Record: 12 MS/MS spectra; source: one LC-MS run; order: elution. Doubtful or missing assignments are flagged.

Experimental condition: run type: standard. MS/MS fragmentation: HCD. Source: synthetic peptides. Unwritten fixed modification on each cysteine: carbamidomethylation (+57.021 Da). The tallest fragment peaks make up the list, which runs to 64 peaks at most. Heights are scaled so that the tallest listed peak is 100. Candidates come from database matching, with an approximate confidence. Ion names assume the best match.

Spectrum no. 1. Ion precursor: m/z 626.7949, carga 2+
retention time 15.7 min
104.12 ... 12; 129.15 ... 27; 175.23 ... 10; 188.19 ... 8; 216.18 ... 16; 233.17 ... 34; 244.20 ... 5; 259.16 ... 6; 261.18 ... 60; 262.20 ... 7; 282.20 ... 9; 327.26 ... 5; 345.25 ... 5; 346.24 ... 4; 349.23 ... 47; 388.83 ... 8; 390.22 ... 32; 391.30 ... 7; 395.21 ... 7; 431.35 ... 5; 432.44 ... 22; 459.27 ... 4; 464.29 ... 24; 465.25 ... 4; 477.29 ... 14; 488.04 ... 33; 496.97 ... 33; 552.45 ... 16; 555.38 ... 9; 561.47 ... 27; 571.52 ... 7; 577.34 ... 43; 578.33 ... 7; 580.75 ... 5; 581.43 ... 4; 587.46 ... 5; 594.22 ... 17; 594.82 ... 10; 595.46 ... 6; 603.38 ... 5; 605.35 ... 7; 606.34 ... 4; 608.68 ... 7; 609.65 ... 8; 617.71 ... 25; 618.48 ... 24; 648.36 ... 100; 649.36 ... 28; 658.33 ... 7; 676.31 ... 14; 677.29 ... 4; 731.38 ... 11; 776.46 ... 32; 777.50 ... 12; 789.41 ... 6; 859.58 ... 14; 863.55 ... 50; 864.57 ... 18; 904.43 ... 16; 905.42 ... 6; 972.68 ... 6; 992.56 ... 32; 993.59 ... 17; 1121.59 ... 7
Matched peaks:
676.31 b6
First choice: MEESKALDSSR
Match probability: 60%
Also possible: another sequence or form (40%)

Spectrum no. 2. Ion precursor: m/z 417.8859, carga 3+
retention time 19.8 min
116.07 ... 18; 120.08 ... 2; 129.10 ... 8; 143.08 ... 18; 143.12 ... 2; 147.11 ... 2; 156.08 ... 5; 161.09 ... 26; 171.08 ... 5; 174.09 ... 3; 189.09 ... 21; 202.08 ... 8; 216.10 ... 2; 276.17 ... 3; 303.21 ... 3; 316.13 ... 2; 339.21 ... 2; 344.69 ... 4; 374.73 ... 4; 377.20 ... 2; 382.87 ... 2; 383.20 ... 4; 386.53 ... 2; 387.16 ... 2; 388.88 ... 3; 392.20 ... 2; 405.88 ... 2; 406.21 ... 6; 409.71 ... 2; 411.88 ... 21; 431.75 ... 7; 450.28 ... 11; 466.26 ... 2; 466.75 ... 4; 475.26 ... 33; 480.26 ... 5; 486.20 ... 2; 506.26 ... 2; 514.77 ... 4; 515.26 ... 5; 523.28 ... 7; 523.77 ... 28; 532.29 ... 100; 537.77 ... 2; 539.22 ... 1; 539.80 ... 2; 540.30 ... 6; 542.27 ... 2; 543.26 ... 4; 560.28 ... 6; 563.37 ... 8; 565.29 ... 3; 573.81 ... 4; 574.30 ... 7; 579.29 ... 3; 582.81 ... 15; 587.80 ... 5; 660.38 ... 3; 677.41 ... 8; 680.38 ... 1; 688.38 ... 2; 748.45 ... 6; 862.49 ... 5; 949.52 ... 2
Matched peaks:
532.29 y9++
475.26 y8++
523.77 y9-NH3++
161.09 a2
411.88 prec-H2O+++
189.09 b2
582.81 y10++
450.28 y3
677.41 y5
129.10 y1-H2O
202.08 internal-NS
563.37 y4
431.75 y7++
574.30 y10-NH3++
523.28 y9-H2O++
748.45 y6
171.08 b2-H2O
862.49 y7
573.81 y10-H2O++
466.75 y8-NH3++
374.73 y6++
174.09 internal-NS-CO
388.88 y10+++
303.21 y2
660.38 y5-NH3
120.08 Imm-F
387.16 internal-NSNA
216.10 internal-TN
486.20 b5-H2O
466.26 y8-H2O++
147.11 y1
316.13 internal-NSN
339.21 y5++
949.52 y8
First choice: STNSNANLFRK
Match probability: 99%

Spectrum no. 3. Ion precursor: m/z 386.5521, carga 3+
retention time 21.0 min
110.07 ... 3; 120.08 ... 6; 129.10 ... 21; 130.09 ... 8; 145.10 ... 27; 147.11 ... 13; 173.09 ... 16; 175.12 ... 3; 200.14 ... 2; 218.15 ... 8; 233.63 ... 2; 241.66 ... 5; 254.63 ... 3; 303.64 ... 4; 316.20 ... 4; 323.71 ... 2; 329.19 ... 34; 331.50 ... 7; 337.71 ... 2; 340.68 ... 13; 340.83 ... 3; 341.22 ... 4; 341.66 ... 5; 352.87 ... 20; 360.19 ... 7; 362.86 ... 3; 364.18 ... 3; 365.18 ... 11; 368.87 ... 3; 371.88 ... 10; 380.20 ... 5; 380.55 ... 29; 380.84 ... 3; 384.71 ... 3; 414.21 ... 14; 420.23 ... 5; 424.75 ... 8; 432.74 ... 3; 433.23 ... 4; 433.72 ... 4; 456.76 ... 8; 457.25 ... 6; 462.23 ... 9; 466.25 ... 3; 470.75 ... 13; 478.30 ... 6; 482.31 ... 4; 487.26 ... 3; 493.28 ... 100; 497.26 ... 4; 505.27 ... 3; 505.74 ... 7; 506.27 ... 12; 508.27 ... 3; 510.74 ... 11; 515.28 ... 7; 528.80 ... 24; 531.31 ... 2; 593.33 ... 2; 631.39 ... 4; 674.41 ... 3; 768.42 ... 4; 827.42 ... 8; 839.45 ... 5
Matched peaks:
493.28 y8++
329.19 y8+++
380.55 prec-H2O+++
145.10 a2
528.80 y9++
129.10 y1-H2O
352.87 y9+++
173.09 b2
414.21 b7++
340.68 b6++
147.11 y1
470.75 b8++
506.27 b9++
827.42 b7
424.75 y7++
130.09 y1-NH3
218.15 y2
478.30 y4
120.08 Imm-F
508.27 internal-HRVD
110.07 Imm-H
466.25 b4
233.63 b4++
200.14 y2-H2O
593.33 y5
First choice: TAHRVDFIAK
Match probability: 99%

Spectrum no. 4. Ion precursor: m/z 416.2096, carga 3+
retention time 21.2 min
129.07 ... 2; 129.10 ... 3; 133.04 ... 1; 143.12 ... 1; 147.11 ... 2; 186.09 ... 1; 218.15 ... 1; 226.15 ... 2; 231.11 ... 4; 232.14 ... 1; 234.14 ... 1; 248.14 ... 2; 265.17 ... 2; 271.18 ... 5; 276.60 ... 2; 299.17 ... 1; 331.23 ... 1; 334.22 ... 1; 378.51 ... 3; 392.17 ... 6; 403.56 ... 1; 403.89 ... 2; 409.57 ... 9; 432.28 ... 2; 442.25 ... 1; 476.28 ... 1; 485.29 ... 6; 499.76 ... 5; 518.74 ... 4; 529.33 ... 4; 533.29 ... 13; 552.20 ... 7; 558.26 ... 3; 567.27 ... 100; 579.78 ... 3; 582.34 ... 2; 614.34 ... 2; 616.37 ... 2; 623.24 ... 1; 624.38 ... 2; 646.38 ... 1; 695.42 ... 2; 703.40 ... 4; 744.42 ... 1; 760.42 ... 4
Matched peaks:
567.27 y10++
552.20 y4
392.17 y3
518.74 y9++
558.26 y10-H2O++
378.51 y10+++
276.60 y4++
582.34 internal-PRLGSA
695.42 b7
624.38 b6
623.24 y5
232.14 y2
133.04 Imm-C(cam)
First choice: IPRLGSACCGR
Match probability: 99%
Looks chimeric with: QFPKQSPTIAK (3+, m/z 415.57): y1 147.11, y2 218.15, y3 331.23, y4 432.28, y5 529.33, y6 616.37, y7 744.42

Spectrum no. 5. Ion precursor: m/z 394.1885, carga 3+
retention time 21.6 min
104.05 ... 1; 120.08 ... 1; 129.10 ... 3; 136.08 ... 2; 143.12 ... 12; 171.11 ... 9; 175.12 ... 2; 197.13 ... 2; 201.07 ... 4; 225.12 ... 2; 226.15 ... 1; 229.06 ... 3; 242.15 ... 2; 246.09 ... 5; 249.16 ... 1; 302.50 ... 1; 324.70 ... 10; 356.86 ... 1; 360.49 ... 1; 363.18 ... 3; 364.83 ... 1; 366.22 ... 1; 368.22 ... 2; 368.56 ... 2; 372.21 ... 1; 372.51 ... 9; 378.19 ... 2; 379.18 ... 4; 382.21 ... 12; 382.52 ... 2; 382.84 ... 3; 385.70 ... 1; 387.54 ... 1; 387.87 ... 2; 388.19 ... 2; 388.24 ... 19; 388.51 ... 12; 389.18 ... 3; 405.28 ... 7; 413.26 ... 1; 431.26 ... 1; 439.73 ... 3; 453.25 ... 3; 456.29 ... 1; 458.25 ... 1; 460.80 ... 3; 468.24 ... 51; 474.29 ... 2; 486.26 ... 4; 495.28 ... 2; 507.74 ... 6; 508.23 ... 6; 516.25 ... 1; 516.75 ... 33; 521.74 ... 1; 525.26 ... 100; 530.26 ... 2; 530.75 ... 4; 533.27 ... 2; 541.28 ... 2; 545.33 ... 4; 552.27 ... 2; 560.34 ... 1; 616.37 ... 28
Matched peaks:
525.26 y9++
468.24 y8++
516.75 y9-NH3++
382.21 y6++
388.51 prec-NH3+++
324.70 y5++
246.09 b2
229.06 b2-NH3
439.73 y7++
175.12 y1
388.19 prec-H2O+++
516.25 y9-H2O++
560.34 y4-NH3
413.26 y3-NH3
104.05 Imm-M
120.08 Imm-F
First choice: MNGDDAFVRR
Match probability: 99%

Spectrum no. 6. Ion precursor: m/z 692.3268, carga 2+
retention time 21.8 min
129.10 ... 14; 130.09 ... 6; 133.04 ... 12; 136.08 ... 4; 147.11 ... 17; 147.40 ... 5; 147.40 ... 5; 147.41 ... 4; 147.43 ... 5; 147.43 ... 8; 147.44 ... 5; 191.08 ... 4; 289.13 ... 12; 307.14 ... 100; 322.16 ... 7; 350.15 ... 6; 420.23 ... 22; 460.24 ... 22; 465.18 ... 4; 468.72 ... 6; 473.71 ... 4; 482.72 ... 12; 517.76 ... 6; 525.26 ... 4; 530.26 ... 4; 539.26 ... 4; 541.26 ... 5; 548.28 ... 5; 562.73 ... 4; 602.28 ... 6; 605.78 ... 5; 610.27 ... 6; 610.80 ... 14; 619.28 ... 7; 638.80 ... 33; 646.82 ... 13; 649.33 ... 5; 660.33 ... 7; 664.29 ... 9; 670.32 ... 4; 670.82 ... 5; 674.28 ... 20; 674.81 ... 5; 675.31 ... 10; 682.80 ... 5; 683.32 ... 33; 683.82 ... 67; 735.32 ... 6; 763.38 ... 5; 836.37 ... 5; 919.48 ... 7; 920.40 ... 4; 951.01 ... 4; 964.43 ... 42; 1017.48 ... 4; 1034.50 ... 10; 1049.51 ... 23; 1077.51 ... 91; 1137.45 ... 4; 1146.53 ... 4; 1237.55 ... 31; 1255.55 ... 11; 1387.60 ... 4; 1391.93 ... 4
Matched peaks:
307.14 y2
1077.51 b8
683.82 prec-NH3++
964.43 b7
683.32 prec-H2O++
1237.55 b9
1049.51 a8
420.23 y3
460.24 y7++
147.11 y1
129.10 y1-H2O
610.80 y9++
482.72 b7++
289.13 y2-H2O
133.04 Imm-C(cam)
1034.50 y8
919.48 y7
619.28 b9++
322.16 a2
517.76 y8++
735.32 b5
130.09 y1-NH3
350.15 b2
602.28 y9-NH3++
610.27 b9-H2O++
836.37 b6
548.28 y4
763.38 y6
649.33 y5
465.18 b3
530.26 b8-H2O++
539.26 b8++
473.71 b7-H2O++
136.08 Imm-Y
1017.48 y8-NH3
First choice: YWDRNTQICK
Match probability: 99%

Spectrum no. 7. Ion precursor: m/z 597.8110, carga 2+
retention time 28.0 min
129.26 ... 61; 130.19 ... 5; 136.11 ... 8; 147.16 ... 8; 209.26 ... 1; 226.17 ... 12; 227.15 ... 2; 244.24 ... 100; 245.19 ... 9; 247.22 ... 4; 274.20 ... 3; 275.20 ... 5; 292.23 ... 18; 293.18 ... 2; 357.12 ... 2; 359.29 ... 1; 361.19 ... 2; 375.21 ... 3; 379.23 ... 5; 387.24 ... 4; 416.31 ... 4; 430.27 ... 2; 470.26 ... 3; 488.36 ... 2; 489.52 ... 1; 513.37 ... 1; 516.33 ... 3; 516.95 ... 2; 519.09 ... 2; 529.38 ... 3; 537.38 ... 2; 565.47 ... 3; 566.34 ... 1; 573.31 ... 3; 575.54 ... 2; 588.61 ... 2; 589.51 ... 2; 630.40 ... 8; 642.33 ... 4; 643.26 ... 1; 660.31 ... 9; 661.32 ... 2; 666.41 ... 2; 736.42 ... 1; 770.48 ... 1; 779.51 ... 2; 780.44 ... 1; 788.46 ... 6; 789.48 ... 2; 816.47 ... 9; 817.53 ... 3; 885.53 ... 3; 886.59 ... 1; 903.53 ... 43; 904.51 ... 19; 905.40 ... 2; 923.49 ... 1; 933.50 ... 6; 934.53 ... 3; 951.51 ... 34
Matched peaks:
361.19 b3-H2O
First choice: YKSWTLGDPK
Match probability: 60%
Also possible: another sequence or form (40%)

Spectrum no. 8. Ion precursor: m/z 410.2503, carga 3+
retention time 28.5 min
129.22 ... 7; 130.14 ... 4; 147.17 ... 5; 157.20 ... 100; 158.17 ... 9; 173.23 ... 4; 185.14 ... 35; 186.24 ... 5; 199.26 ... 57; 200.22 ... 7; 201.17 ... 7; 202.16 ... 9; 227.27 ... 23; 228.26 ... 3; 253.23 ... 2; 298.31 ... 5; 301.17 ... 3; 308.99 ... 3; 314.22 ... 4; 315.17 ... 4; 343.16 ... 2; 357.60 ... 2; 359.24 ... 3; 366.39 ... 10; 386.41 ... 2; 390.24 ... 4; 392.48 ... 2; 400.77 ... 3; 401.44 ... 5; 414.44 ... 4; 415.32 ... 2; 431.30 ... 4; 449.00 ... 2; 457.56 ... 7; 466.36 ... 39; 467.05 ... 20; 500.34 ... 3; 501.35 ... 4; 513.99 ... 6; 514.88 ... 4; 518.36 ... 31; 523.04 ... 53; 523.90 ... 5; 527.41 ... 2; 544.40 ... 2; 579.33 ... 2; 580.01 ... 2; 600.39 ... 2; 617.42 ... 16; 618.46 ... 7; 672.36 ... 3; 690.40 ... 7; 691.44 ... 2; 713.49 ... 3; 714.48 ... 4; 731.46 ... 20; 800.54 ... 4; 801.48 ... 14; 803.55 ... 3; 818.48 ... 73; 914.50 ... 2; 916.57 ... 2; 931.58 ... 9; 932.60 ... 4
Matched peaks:
914.50 y8-NH3
First choice: ALLLSNVSRQK
Match probability: 60%
Also possible: another sequence or form (40%)

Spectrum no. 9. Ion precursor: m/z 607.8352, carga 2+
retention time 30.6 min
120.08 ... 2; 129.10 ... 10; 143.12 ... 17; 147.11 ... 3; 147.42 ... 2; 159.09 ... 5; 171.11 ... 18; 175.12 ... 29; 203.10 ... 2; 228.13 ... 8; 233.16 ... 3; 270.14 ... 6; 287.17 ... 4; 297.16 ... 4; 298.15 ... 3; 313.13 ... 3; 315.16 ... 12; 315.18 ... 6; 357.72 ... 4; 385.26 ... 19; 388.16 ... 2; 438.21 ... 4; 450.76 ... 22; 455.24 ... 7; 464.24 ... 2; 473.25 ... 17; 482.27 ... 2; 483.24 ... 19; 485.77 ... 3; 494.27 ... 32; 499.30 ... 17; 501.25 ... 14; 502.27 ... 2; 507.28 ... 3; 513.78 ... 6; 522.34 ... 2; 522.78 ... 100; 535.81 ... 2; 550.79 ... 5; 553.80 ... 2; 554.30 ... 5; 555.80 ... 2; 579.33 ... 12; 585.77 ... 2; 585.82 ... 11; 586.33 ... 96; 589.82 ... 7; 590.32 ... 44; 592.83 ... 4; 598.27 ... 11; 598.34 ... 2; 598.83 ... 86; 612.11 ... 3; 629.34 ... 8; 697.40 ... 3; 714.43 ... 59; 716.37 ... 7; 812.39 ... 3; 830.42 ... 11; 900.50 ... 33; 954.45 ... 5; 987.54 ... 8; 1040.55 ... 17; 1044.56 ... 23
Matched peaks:
522.78 y9++
586.33 y5
598.83 prec-H2O++
714.43 y6
900.50 y7
494.27 y8++
175.12 y1
1044.56 y9
450.76 y7++
385.26 y3
483.24 b5-H2O
171.11 b2
1040.55 b10
143.12 a2
499.30 y4
473.25 a5
501.25 b5
315.16 b4
579.33 y10++
830.42 b8
987.54 y8
228.13 b3
629.34 b6
716.37 b7
513.78 y9-H2O++
159.09 Imm-W
287.17 a4
297.16 b4-H2O
357.72 y6++
697.40 y6-NH3
464.24 b9++
482.27 y4-NH3
First choice: GLGSWKSNPLR
Match probability: 99%

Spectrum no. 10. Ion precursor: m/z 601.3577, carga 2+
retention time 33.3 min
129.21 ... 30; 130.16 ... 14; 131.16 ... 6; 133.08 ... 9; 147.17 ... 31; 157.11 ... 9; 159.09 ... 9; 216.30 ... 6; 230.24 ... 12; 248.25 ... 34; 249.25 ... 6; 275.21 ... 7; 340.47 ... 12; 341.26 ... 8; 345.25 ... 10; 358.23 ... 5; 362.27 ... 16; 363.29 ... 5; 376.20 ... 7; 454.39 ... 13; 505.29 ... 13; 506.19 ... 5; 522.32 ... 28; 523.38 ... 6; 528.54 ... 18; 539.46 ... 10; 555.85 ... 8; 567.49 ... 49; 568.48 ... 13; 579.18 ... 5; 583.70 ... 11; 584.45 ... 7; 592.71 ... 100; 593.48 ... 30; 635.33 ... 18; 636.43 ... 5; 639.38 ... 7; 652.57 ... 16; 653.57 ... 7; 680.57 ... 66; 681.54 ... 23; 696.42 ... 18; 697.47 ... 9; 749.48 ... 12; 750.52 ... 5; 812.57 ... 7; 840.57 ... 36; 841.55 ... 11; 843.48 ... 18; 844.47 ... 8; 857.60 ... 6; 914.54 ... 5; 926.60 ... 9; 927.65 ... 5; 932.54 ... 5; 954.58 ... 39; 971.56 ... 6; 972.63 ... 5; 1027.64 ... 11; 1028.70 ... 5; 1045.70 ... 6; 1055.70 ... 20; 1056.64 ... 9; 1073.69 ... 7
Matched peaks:
843.48 y7-H2O
635.33 y5
844.47 y7-NH3
932.54 y8
First choice: RLALIICNTK
Match probability: 60%
Also possible: another sequence or form (40%)

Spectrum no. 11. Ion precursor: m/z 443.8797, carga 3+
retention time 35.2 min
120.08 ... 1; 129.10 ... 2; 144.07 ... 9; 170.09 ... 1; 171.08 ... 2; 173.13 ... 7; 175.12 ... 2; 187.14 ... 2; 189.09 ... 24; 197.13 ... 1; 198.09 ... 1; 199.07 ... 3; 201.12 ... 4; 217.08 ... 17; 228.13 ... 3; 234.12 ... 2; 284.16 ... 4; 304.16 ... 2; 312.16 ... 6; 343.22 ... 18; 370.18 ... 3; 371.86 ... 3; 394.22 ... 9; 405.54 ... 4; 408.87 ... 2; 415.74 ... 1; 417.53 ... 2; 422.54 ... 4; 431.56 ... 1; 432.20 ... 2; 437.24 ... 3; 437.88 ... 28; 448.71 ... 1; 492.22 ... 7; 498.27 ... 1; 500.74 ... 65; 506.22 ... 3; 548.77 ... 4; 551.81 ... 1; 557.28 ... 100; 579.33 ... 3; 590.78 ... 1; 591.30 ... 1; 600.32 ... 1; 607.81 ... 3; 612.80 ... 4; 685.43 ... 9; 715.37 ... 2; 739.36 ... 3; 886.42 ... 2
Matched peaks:
557.28 y8++
500.74 y7++
437.88 prec-H2O+++
189.09 a2
217.08 b2
492.22 y7-NH3++
312.16 b3-H2O
405.54 y9+++
548.77 y8-NH3++
370.18 y5++
228.13 internal-LN
371.86 y8+++
739.36 y5
607.81 y9++
199.07 b2-H2O
579.33 y4
886.42 y6
304.16 y2
175.12 y1
120.08 Imm-F
First choice: DTLNFCFKER
Match probability: 99%

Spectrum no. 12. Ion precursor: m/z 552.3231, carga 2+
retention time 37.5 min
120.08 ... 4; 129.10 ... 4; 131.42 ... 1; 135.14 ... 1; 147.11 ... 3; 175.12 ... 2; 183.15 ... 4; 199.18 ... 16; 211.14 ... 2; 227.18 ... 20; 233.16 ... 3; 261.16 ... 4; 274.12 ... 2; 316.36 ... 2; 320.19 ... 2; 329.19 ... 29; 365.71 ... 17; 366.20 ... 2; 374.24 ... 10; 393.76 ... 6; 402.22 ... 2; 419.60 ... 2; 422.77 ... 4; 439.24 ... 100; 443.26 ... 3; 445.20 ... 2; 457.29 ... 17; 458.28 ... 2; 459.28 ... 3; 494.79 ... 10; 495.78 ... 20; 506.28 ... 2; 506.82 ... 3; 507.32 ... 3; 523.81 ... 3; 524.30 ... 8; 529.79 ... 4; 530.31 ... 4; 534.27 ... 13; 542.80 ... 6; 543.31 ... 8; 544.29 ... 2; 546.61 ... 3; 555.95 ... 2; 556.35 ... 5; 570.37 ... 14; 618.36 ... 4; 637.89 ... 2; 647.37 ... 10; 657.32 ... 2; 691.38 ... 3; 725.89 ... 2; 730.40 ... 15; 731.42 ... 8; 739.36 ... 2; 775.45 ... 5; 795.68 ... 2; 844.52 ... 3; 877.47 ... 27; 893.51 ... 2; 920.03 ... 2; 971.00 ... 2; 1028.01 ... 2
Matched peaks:
439.24 y7++
329.19 y3
877.47 y7
227.18 b2
495.78 y8++
457.29 y4
365.71 y6++
199.18 a2
730.40 y6
570.37 y5
534.27 b4
374.24 b3
647.37 b5
775.45 b6
261.16 internal-LF
120.08 Imm-F
233.16 internal-LF-CO
175.12 y1
506.28 a4
274.12 internal-CI
402.22 internal-CIK
First choice: LLFCIKPGR
Match probability: 99%